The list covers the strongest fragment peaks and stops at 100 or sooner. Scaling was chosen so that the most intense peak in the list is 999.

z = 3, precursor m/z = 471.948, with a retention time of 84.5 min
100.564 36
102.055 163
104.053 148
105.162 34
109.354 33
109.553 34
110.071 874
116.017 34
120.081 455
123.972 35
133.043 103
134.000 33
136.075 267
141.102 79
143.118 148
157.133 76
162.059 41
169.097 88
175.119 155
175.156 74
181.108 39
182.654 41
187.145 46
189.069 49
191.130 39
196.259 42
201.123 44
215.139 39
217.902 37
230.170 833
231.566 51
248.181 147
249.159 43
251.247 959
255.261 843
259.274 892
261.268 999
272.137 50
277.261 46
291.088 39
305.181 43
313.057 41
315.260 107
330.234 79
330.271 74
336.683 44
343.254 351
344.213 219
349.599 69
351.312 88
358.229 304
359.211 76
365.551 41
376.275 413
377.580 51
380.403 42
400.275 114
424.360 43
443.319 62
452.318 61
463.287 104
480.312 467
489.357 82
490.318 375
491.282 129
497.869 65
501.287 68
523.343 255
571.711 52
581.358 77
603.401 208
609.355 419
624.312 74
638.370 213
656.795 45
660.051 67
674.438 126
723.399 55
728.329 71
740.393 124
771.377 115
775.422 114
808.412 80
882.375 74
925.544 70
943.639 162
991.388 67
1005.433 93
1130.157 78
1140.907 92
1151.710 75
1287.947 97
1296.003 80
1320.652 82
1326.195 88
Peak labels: 110.071: immonium H, 230.170: tag ion, 480.312: b2, 609.355: b3, 376.275: y1, 490.318: y2, 343.254: b1, 603.401: y3, 102.055: immonium E, 104.053: immonium M, 674.438: y4, 740.393: b4, 315.260: a1, 581.358: a3, 452.318: a2, 305.181: b3^2+
Hits:
1. (+229.16)-LHEMALNK(+229.16) (secure, 99%)
Bonds covered: 7 of 7

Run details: The sample was taken from Mytilus galloprovincialis. Sample details: run type: fraction series; material: gills; mixed conditions: control, solvent control (acetone) and TDCPP 10 µg/L at 7 and 28 days; extract: high pH reversed-phase peptide fraction; fraction: fraction 6. Protease for the digest: trypsin. Which instrument? LTQ Orbitrap Elite.